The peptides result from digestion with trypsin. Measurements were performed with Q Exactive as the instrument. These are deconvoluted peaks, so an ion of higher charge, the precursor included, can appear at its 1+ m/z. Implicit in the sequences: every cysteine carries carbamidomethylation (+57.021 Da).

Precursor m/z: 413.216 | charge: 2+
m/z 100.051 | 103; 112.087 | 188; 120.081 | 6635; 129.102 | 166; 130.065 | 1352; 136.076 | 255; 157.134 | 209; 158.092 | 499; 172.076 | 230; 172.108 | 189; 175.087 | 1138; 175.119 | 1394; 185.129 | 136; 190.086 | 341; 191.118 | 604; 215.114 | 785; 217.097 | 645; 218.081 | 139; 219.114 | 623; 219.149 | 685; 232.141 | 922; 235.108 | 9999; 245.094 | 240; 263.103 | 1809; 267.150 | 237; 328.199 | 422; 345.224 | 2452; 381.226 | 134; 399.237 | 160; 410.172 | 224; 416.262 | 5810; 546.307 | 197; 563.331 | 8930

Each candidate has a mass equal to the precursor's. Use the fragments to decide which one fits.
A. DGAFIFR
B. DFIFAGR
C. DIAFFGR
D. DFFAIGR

D; DFFAIGR.

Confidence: firm, 99%
Identified fragments:
112.087  imm R-NH3
120.081  imm F
157.134  int(AI-CO)
158.092  y1-NH3
175.119  y1
185.129  int(AI)
191.118  int(FA-CO)
215.114  y2-NH3
219.114  int(FA)
232.141  y2
235.108  a2
245.094  b2-H2O
263.103  b2
328.199  y3-NH3
345.224  y3
399.237  y4-NH3
410.172  b3
416.262  y4
546.307  y5-NH3
563.331  y5